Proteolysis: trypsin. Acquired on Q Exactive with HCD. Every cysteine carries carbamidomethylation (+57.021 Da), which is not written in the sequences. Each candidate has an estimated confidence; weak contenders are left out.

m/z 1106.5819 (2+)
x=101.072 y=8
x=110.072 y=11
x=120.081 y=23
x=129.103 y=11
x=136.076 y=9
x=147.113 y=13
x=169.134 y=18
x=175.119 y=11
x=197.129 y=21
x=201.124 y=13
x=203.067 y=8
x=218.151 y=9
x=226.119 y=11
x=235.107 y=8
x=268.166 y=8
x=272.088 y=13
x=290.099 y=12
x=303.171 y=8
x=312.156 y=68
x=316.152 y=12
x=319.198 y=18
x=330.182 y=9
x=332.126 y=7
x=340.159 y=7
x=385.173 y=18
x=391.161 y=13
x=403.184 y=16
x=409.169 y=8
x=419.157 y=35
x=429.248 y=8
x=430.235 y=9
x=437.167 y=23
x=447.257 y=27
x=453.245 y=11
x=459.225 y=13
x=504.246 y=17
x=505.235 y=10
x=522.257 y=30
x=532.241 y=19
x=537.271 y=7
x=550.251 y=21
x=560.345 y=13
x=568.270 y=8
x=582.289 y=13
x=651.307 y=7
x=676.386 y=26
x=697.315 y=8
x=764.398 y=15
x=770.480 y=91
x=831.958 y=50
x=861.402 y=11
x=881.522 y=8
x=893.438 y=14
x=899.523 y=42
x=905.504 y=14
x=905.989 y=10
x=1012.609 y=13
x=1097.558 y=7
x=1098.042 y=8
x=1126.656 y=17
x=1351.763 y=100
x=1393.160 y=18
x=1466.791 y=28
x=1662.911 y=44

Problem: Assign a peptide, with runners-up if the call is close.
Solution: ISDSFPVDPQNIEPLIQTAK [99%]

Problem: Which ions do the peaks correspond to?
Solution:
1351.763 → y12
770.480 → y7
312.156 → internal PVD
831.958 → y15(2+)
1662.911 → y15
899.523 → y8
522.257 → a5
1466.791 → y13
447.257 → y4
676.386 → y12(2+)
120.081 → immonium F
437.167 → internal SDSF
550.251 → b5
197.129 → internal PV
532.241 → b5-H2O
319.198 → y3
169.134 → internal PV-CO
385.173 → b4-H2O
1126.656 → y10
403.184 → b4
582.289 → internal PQNIE
1012.609 → y9
272.088 → internal SDS-H2O
459.225 → internal FPVD
560.345 → y5
147.113 → y1
201.124 → b2
290.099 → internal SDS
316.152 → b3
129.103 → y1-H2O
226.119 → internal PQ
861.402 → b8
453.245 → internal PQNI
430.235 → y4-NH3
218.151 → y2
101.072 → immonium Q
203.067 → internal SD
235.107 → internal SF
429.248 → y4-H2O
651.307 → internal PVDPQN
537.271 → internal PVDPQ